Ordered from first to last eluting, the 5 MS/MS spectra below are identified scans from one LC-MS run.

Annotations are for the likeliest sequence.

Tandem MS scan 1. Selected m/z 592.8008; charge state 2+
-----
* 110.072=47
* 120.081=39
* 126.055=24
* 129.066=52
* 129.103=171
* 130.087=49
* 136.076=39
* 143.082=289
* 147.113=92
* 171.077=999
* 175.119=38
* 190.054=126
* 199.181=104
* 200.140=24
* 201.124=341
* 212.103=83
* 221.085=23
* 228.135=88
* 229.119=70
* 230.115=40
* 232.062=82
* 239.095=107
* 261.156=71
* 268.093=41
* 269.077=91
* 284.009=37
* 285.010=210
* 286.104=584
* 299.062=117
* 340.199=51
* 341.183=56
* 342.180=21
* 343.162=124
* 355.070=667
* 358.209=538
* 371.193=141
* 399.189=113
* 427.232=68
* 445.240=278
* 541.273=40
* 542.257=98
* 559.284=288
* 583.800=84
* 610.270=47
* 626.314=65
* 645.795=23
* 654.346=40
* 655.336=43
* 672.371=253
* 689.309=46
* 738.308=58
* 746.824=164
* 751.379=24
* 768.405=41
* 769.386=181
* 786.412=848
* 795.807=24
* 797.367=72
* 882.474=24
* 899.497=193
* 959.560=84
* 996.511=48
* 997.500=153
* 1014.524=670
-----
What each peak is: 147.11 = y1, 261.16 = y2, 358.21 = y3, 445.24 = y4, 559.28 = y5, 672.37 = y6, 786.41 = y7, 899.50 = y8, 1014.52 = y9, 171.08 = b1, 286.10 = b2, 399.19 = b3, 626.31 = b5, 129.10 = y1-H2O, 130.09 = y1-NH3, 340.20 = y3-H2O, 341.18 = y3-NH3, 427.23 = y4-H2O, 541.27 = y5-H2O, 542.26 = y5-NH3, 655.34 = y6-NH3, 768.41 = y7-H2O, 769.39 = y7-NH3, 882.47 = y8-NH3, 996.51 = y9-H2O, 997.50 = y9-NH3, 268.09 = b2-H2O, 269.08 = b2-NH3, 143.08 = a1, 371.19 = a3, 583.80 = parent-H2O^2+, 200.14 = IN-CO internal, 201.12 = DI-CO internal, 212.10 = PN internal, 228.14 = IN internal, 229.12 = DI internal, 342.18 = NLN internal, 343.16 = DIN internal
Peptide candidates:
1. [+42.0106]-QDINLNSPNK (prob. 99%)
Bonds covered: 9 of 9
Protein: Tumor protein D54 (TPD52L2, O43399)

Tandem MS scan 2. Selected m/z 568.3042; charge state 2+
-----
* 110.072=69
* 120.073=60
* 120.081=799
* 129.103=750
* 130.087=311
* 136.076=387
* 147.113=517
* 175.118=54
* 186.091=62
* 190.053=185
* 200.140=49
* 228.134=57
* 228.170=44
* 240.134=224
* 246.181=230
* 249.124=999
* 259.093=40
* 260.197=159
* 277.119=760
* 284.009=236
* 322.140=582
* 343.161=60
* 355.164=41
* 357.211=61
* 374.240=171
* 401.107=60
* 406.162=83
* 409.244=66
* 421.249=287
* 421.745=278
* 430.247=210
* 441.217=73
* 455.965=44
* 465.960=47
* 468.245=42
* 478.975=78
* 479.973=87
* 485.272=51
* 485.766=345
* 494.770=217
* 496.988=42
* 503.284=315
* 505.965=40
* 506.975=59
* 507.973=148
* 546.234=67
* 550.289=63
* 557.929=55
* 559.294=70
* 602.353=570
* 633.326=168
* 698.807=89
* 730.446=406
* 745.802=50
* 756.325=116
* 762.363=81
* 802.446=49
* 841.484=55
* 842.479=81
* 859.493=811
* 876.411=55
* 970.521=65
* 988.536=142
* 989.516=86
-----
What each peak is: 147.11 = y1, 260.20 = y2, 374.24 = y3, 503.28 = y4, 602.35 = y5, 730.45 = y6, 859.49 = y7, 430.25 = y7^2+, 988.54 = y8, 494.77 = y8^2+, 277.12 = b2, 406.16 = b3, 633.33 = b5, 762.36 = b6, 876.41 = b7, 129.10 = y1-H2O, 130.09 = y1-NH3, 357.21 = y3-NH3, 485.27 = y4-H2O, 841.48 = y7-H2O, 970.52 = y8-H2O, 485.77 = y8-H2O^2+, 249.12 = a2, 559.29 = parent-H2O^2+, 200.14 = NL-CO internal, 228.13 = NL internal, 228.17 = KV internal, 259.09 = EE internal, 343.16 = VEN internal, 120.08 = imm(F)
Peptide candidates:
1. FEEKVENLK (prob. 99%)
Bonds covered: 8 of 8
Protein: Tumor protein D52 (TPD52, P55327)

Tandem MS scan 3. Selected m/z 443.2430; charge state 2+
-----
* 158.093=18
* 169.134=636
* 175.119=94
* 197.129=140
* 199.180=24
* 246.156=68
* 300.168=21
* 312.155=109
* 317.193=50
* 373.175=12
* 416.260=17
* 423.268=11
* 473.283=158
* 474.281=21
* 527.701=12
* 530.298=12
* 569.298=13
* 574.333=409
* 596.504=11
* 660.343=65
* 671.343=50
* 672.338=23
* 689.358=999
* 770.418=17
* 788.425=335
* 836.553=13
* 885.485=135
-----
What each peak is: 175.12 = y1, 246.16 = y2, 317.19 = y3, 416.26 = y4, 473.28 = y5, 574.33 = y6, 689.36 = y7, 788.43 = y8, 197.13 = b2, 312.16 = b3, 569.30 = b6, 158.09 = y1-NH3, 300.17 = y3-NH3, 671.34 = y7-H2O, 672.34 = y7-NH3, 770.42 = y8-H2O, 169.13 = a2, 885.49 = parent, 373.18 = VDTG internal
Peptide candidates:
1. PVDTGVAAR (prob. 99%)
Bonds covered: 8 of 8
Protein: Tumor protein D54 (TPD52L2, O43399)

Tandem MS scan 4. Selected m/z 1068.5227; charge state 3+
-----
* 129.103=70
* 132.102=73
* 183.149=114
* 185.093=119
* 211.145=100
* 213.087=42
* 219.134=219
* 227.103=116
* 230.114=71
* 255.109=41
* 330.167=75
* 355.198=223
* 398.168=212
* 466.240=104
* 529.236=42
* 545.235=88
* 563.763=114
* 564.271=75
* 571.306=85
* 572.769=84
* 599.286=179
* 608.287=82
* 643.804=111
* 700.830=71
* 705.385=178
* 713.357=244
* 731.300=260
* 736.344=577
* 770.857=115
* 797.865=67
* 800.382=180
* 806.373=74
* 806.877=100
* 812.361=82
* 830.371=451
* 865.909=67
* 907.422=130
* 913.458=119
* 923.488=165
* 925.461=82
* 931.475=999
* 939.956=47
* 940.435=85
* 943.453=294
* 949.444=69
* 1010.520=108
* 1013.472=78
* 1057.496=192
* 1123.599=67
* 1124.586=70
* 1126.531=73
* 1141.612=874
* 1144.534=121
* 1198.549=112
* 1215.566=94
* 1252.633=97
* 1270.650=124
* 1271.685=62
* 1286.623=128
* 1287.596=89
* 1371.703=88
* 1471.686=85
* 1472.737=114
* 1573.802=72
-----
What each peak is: 132.10 = y1, 219.13 = y2, 705.39 = y6, 931.48 = y8, 466.24 = y8^2+, 1141.61 = y10, 571.31 = y10^2+, 1270.65 = y11, 1371.70 = y12, 1472.74 = y13, 1573.80 = y14, 398.17 = b5, 545.24 = b6, 731.30 = b8, 830.37 = b9, 943.45 = b10, 1057.50 = b11, 1144.53 = b12, 1215.57 = b13, 1471.69 = b16, 330.17 = y3-H2O, 913.46 = y8-H2O, 1123.60 = y10-H2O, 1124.59 = y10-NH3, 1252.63 = y11-H2O, 812.36 = b9-H2O, 1126.53 = b12-H2O, 1198.55 = b13-NH3, 183.15 = PL-CO internal, 211.15 = PL internal, 227.10 = EP internal, 230.11 = TQ internal, 355.20 = PEK internal
Peptide candidates:
1. PAGGDFGEVLNSAANASATTTEPLPEKTQESL as its M+1 isotope (prob. 90%)
Bonds covered: 18 of 31
Protein: Tumor protein D52 (TPD52, P55327)

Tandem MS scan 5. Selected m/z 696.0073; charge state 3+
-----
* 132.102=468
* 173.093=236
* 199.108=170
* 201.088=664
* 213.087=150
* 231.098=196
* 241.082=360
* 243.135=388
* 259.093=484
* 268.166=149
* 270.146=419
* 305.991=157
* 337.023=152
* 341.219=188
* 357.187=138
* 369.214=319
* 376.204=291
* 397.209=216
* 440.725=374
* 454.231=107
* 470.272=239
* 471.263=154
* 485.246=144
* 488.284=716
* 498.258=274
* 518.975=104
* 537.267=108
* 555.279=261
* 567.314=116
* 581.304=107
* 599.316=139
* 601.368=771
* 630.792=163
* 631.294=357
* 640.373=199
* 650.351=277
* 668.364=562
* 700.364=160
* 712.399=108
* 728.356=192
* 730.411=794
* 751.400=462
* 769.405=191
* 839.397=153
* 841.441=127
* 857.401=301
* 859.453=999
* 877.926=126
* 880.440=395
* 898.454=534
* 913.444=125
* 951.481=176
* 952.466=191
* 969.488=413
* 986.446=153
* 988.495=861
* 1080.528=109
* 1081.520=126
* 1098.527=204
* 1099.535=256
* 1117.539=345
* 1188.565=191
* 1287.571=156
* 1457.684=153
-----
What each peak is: 132.10 = y1, 488.28 = y4, 601.37 = y5, 730.41 = y6, 859.45 = y7, 988.50 = y8, 1117.54 = y9, 199.11 = b2, 270.15 = b3, 369.21 = b4, 498.26 = b5, 555.28 = b6, 668.36 = b7, 769.41 = b8, 898.45 = b9, 969.49 = b10, 1098.53 = b11, 877.93 = b16^2+, 913.44 = b17^2+, 243.14 = y2-H2O, 470.27 = y4-H2O, 712.40 = y6-H2O, 841.44 = y7-H2O, 1099.54 = y9-H2O, 537.27 = b6-H2O, 650.35 = b7-H2O, 751.40 = b8-H2O, 880.44 = b9-H2O, 951.48 = b10-H2O, 1080.53 = b11-H2O, 341.22 = a4, 173.09 = EA-CO internal, 201.09 = EA internal, 213.09 = TE-H2O internal, 231.10 = TE internal, 241.08 = EE-H2O internal, 259.09 = EE internal, 268.17 = PAV internal, 357.19 = RAE internal, 397.21 = PAVE internal, 454.23 = PAVEG internal, 567.31 = PAVEGL internal
Peptide candidates:
1. TPAVEGLTEAEEEELRAEL (prob. 85%)
2. something unlisted (prob. 15%)
Bonds covered: 17 of 18
Protein: Tumor protein D54 (TPD52L2, O43399)

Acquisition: Organism of origin: Homo sapiens. Method used for fragmentation: HCD.